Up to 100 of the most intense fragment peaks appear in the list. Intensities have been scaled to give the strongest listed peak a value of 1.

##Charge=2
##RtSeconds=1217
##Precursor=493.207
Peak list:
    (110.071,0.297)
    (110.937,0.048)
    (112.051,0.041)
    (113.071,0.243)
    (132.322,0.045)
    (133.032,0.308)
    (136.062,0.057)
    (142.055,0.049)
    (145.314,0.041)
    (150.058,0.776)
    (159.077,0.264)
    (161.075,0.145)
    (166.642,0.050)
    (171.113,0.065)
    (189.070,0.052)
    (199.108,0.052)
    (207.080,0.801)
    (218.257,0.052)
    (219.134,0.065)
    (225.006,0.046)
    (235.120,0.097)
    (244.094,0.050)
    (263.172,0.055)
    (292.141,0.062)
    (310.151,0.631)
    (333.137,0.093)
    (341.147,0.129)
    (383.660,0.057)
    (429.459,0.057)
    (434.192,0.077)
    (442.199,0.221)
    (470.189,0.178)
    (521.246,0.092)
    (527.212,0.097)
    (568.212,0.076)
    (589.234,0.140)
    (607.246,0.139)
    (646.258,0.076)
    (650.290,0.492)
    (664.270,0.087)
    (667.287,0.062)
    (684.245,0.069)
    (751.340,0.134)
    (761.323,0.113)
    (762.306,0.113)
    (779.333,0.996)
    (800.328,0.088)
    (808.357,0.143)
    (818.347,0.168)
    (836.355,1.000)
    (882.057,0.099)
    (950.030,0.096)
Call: TAHPNEEGM (near certain, 99%)
Modifications: none; Cleavages seen: 5 of 8
Fragment annotation: 150.06 y1+, 207.08 y2+, 310.15 b3+, 521.25 b5+, 650.29 b6+, 779.33 b7+, 836.36 b8+, 189.07 y2-H2O+, 292.14 b3-H2O+, 761.32 b7-H2O+, 762.31 b7-NH3+, 818.35 b8-H2O+, 751.34 a7+, 808.36 a8+, 235.12 HP internal, 244.09 NE internal, 341.15 PNE internal, 470.19 PNEE internal, 527.21 PNEEG internal, 110.07 H immonium

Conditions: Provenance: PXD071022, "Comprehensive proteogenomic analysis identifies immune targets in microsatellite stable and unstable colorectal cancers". organism=Homo sapiens. Conditions of this sample: material: primary tumor tissue (rectum); clinical group: rectum adenocarcinoma; extract: HLA class I peptides (W6/32 immunoprecipitation). No enzymatic digestion preceded the measurement of these peptides. Spectra were acquired on Orbitrap Ascend.